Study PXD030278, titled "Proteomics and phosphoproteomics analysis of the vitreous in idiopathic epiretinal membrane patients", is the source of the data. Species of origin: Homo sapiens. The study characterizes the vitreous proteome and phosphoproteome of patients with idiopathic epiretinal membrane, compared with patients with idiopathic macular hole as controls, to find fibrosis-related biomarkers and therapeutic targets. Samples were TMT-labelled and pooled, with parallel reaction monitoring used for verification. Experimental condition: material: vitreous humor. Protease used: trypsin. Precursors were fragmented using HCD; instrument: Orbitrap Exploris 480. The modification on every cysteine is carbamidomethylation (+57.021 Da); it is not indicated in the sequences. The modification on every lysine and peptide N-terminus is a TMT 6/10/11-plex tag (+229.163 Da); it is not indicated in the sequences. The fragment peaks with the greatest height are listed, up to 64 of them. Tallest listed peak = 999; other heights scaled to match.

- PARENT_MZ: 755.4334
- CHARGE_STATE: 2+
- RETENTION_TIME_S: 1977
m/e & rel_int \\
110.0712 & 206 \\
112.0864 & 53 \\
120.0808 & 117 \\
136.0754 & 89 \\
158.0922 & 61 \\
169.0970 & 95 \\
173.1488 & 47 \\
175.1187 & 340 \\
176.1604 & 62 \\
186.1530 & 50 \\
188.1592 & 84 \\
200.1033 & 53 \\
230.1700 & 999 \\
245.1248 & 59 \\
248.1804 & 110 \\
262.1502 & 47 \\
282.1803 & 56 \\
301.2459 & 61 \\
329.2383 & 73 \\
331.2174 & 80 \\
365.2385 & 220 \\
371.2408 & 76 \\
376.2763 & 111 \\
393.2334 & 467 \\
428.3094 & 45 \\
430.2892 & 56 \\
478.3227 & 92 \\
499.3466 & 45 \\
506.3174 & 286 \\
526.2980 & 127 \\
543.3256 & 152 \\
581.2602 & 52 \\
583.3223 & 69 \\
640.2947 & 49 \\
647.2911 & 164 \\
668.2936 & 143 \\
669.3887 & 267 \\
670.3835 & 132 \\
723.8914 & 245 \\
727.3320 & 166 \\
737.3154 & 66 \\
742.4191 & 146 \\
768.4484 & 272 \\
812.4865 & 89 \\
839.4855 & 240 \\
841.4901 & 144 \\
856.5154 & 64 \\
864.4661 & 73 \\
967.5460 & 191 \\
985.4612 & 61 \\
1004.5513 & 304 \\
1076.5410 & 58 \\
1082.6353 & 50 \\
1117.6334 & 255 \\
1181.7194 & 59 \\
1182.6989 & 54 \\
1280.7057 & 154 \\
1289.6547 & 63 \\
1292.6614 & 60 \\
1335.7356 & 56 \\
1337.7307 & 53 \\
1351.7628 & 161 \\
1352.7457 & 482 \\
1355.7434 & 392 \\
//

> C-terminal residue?
Arginine (R).

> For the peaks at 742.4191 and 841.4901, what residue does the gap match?
gap=99.0710; residue=valine (V); residue mass=99.0684

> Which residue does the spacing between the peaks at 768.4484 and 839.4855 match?
gap=71.0371; residue=alanine (A); residue mass=71.0371

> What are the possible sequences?
YIYVAQPALSR (99%)

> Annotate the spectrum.
m/z 175.1187: y1
m/z 262.1502: y2
m/z 543.3256: y5
m/z 742.4191: y7
m/z 841.4901: y8
m/z 1004.5513: y9
m/z 1117.6334: y10
m/z 393.2334: b1
m/z 506.3174: b2
m/z 768.4484: b4
m/z 839.4855: b5
m/z 967.5460: b6
m/z 158.0922: y1-NH3
m/z 245.1248: y2-NH3
m/z 526.2980: y5-NH3
m/z 365.2385: a1
m/z 478.3227: a2
m/z 169.0970: PA internal
m/z 200.1033: AQ internal
m/z 282.1803: PAL internal
m/z 112.0864: imm(R-NH3)
m/z 136.0754: imm(Y)
m/z 230.1700: whole tag

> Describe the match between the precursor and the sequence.
Expected m/z 755.4350; deviation -2.1 ppm.

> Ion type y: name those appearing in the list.
y1, y2, y5, y7, y8, y9 and y10.